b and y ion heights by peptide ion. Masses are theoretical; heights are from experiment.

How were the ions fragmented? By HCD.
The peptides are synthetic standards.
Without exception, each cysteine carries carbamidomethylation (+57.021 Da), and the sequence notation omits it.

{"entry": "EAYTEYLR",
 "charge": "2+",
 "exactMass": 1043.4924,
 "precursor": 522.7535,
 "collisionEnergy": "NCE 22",
 "mass": [915.457,844.420,681.357,580.309,465.198,458.232,451.266,422.714,364.150,341.182,288.203,201.087,175.119],
 "I": [400,5298,10000,8101,200,100,7598,5200,700,1700,2300,2500,2100],
 "label": ["y7","y6","y5","y4","b4","y7^2+","y3","y6^2+","b3","y5^2+","y2","b2","y1"]}

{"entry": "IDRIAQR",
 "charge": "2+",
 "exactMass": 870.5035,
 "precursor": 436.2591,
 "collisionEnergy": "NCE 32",
 "mass": [697.399,569.341,498.303,487.299,385.219,379.717,374.215,322.204,303.178,229.118,175.119],
 "I": [2600,1899,600,3401,1500,1100,2200,10000,700,800,7002],
 "label": ["b6","b5","b4","y4","b3","y6^2+","y3","y5^2+","y2","b2","y1"]}

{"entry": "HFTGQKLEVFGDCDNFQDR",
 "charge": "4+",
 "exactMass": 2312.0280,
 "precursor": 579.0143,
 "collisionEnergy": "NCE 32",
 "mass": [1040.552,954.373,941.484,874.888,817.867,812.441,794.343,699.357,680.338,679.316,622.825,594.314,571.262,565.273,520.780,471.246,443.204,418.204,406.724,386.182,290.146,286.135,285.135,283.140,175.119],
 "I": [1600,700,1801,700,2200,600,3601,1600,7798,5898,1300,3201,4600,9902,5698,3501,500,10000,1500,900,5601,1400,6899,1300,6001],
 "label": ["b9","y7","b8","b15^2+","b14^2+","b7","y6","b6","b12^2+","y5","b11^2+","b10^2+","b5","y4","b9^2+","b8^2+","b4","y3","b7^2+","b3","y2","b5^2+","b2","y4^2+","y1"]}

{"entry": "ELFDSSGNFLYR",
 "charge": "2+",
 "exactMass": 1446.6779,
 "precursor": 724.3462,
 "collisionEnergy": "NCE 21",
 "mass": [1273.573,1205.559,1110.510,1058.490,997.426,943.463,856.431,850.358,769.399,736.315,712.378,679.293,659.825,603.283,598.335,592.261,529.749,505.229,472.235,451.266,390.202,338.182,243.134,175.119],
 "I": [400,6899,500,7998,500,7002,7202,300,6602,200,1500,700,900,10000,2000,1300,600,1500,300,3000,1700,4900,7500,2400],
 "label": ["b11","y10","b10","y9","b9","y8","y7","b8","y6","b7","y5","b6","y11^2+","y10^2+","y4","b5","y9^2+","b4","y8^2+","y3","b3","y2","b2","y1"]}

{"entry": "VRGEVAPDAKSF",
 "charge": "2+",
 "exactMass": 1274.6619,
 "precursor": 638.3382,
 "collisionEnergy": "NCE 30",
 "mass": [1023.558,1020.500,895.463,824.426,735.367,664.330,612.346,555.799,541.309,512.283,452.250,448.235,442.241,412.717,381.213,306.677,256.177,253.118,166.086],
 "I": [1700,200,10000,9399,200,1100,7598,8198,1600,800,2400,500,600,500,1500,300,300,2000,400],
 "label": ["b10","y10","b9","b8","y7","y6","b6","b11^2+","b5","b10^2+","y4","b9^2+","b4","b8^2+","y3","b6^2+","b2","y2","y1"]}

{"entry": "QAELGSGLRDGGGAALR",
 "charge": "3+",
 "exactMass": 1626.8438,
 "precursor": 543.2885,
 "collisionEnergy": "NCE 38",
 "mass": [1141.560,750.400,716.369,714.881,650.360,601.342,593.818,586.283,565.307,544.320,521.791,493.281,487.299,456.749,442.230,436.738,430.277,359.240,329.146,288.203,200.103,175.119],
 "I": [200,1500,2700,3601,4299,7402,10000,1801,1899,500,1100,300,300,1000,300,400,200,300,700,200,900,3799],
 "label": ["b12","y16^2+","y8","y15^2+","y14^2+","y7","y13^2+","b6","y12^2+","y6","y11^2+","y10^2+","y5","b9^2+","b4","y9^2+","y4","y3","b3","y2","b2","y1"]}

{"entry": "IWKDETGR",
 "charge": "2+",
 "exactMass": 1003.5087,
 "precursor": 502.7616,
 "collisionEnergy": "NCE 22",
 "mass": [891.432,705.353,672.335,577.258,543.293,462.231,446.220,428.266,353.180,333.188,300.171,232.140,175.119],
 "I": [900,10000,300,4399,500,800,5801,200,3501,500,5498,200,200],
 "label": ["y7","y6","b5","y5","b4","y4","y7^2+","b3","y6^2+","y3","b2","y2","y1"]}

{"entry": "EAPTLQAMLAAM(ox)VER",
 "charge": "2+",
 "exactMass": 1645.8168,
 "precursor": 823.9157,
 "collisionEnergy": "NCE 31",
 "mass": [1446.744,1349.692,1248.644,1135.560,1007.501,955.492,936.464,842.408,805.424,723.876,711.367,692.340,640.330,621.302,550.265,512.271,403.230,399.187,304.162,201.087,175.119],
 "I": [600,1200,2400,8701,10000,500,6699,600,6201,7002,1100,7402,1400,3401,1500,1801,1000,600,1000,900,2200],
 "label": ["y13","y12","y11","y10","y9","b9","y8","b8","y7","y13^2+","b7","y6","b6","y5","y4","b5","y3","b4","y2","b2","y1"]}

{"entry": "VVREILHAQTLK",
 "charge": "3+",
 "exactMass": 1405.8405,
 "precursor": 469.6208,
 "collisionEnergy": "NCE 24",
 "mass": [847.515,710.456,697.399,654.393,630.875,604.859,597.372,574.333,560.340,523.809,489.303,484.288,462.287,459.780,424.261,405.745,361.245,349.203,299.190,260.197,147.113],
 "I": [545,8911,5093,909,5273,909,3635,9819,10000,3274,1637,909,728,2181,7271,545,728,6909,728,909,4910],
 "label": ["b7","b6","y6","y11^2+","b11^2+","y10^2+","b5","b10^2+","y5","b9^2+","y4","b4","y8^2+","b8^2+","b7^2+","y7^2+","y3","y6^2+","b5^2+","y2","y1"]}

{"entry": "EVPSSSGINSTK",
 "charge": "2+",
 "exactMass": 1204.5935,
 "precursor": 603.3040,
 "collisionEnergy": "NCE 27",
 "mass": [977.490,880.437,793.405,706.373,619.341,538.783,489.249,449.235,229.118],
 "I": [2600,1000,900,300,200,100,10000,200,500],
 "label": ["y10","y9","y8","y7","y6","y11^2+","y10^2+","y4","b2"]}

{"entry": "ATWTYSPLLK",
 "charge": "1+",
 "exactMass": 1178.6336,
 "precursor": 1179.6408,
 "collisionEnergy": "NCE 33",
 "mass": [821.477,720.429,710.314,557.366,470.334,460.219,373.281,359.171,260.197,173.092,147.113],
 "I": [700,1200,700,3701,10000,1801,700,700,2800,600,600],
 "label": ["y7","y6","b6","y5","y4","b4","y3","b3","y2","b2","y1"]}

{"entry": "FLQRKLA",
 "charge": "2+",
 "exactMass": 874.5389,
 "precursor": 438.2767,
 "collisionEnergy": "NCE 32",
 "mass": [728.478,673.414,615.394,545.319,487.335,393.753,364.742,337.211,331.234,308.200,261.160,203.139],
 "I": [4500,3201,10000,400,1200,3601,2700,200,300,500,900,600],
 "label": ["y6","b5","y5","b4","y4","b6^2+","y6^2+","b5^2+","y3","y5^2+","b2","y2"]}

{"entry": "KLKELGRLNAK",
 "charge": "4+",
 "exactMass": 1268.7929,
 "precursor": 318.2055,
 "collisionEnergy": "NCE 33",
 "mass": [900.526,771.484,658.399,514.814,450.767,445.277,413.269,386.245,375.236,332.193,329.703,242.186,218.150,147.113],
 "I": [3686,5790,7371,3159,4213,1579,1579,5263,527,1579,10000,4213,4213,8952],
 "label": ["y8","y7","y6","y9^2+","y8^2+","y4","b7^2+","y7^2+","b10^3+","y3","y6^2+","b2","y2","y1"]}

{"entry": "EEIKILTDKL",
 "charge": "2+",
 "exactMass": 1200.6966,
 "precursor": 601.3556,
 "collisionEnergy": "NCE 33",
 "mass": [1072.661,1070.609,943.619,942.514,830.535,827.487,726.440,702.440,613.356,589.356,536.834,535.808,500.271,476.271,472.313,415.771,375.224,372.177,260.197,259.092,132.102],
 "I": [200,500,2300,1600,5000,700,1700,4700,3999,5601,500,3301,1000,4600,1600,1500,2200,2100,5098,10000,1100],
 "label": ["y9","b9","y8","b8","y7","b7","b6","y6","b5","y5","y9^2+","b9^2+","b4","y4","y8^2+","y7^2+","y3","b3","y2","b2","y1"]}